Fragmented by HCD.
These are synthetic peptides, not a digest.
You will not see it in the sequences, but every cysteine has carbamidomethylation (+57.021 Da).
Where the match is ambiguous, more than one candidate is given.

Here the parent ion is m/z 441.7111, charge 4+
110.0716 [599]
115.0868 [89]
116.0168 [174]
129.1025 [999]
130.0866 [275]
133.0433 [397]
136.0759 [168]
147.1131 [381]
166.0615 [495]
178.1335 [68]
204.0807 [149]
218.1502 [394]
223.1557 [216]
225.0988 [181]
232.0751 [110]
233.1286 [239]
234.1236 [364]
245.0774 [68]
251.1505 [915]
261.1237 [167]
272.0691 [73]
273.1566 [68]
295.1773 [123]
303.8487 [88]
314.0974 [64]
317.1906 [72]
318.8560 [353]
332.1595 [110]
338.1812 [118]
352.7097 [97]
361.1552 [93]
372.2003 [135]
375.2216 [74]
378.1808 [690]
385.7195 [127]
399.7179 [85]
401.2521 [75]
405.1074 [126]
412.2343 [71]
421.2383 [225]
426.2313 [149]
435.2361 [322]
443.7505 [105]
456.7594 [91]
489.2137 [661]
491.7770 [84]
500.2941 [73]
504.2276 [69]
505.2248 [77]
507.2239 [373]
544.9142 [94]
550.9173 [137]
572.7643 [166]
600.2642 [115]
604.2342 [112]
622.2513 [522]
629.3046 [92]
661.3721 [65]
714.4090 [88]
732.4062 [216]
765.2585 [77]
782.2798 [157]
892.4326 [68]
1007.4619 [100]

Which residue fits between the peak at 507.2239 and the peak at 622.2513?
The step is 115.0274; aspartate (D) has residue mass 115.0269 and matches it.

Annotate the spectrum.
y1 147.1131 | y2 218.1502 | y3 378.1808 | y4 507.2239 | y5 622.2513 | y6 782.2798 | y14+++ 550.9173 | b2 251.1505 | b3 338.1812 | b9++ 491.7770 | b11++ 629.3046 | y1-H2O 129.1025 | y1-NH3 130.0866 | y3-NH3 361.1552 | y4-H2O 489.2137 | y5-H2O 604.2342 | y6-NH3 765.2585 | a2 223.1557 | int AC-CO 204.0807 | int HS 225.0988 | int AC 232.0751 | int PY-CO 233.1286 | int DE 245.0774 | int PY 261.1237 | int SGK 273.1566 | int PYA 332.1595 | int SGKK 401.2521 | int CDE 405.1074 | immonium H 110.0716 | immonium C(cam) 133.0433 | immonium Y 136.0759

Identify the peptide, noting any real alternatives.
1. IHSGKKPYACDECAK [confident]

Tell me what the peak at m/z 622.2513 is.
That's y5 at m/z 622.2513, in other words the last 5 residues (DECAK), charge 1+.

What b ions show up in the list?
b2, b3, b9 and b11.

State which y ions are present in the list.
y1, y2, y3, y4, y5, y6 and y14.